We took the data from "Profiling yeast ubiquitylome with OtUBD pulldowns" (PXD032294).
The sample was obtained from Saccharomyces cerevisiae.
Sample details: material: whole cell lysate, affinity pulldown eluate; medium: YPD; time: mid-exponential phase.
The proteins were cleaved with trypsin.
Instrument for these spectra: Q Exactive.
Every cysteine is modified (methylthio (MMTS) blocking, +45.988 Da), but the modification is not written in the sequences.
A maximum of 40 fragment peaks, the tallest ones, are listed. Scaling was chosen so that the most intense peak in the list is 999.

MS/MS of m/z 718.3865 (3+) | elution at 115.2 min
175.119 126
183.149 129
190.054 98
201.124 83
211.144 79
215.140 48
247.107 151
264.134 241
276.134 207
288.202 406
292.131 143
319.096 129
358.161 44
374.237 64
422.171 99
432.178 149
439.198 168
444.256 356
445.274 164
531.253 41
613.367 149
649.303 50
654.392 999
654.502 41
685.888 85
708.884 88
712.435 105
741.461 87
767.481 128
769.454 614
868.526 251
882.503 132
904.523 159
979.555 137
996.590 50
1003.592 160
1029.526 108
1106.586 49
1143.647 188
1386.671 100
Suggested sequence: ISQETQKVDLEDLPLPATR
Certainty: highly likely
Other contenders: none
Calculated mass: 2152.1376 Da
Explained intensity: 31%
Bonds covered: 7 of 18
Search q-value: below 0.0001
Species: Saccharomyces cerevisiae
Precursor neutral mass: 2152.138 Da
Order not fixed by the main ion series: I1-S2, Q3-D9, L10-E11, P14-L15, P16-T18
Ions assigned: y1 (175.119); b2 (201.124); int DLE (358.161); y4 (444.256); y6 (654.392); y7 (767.481); y8 (882.503); b9 (1029.526); b12 (1386.671)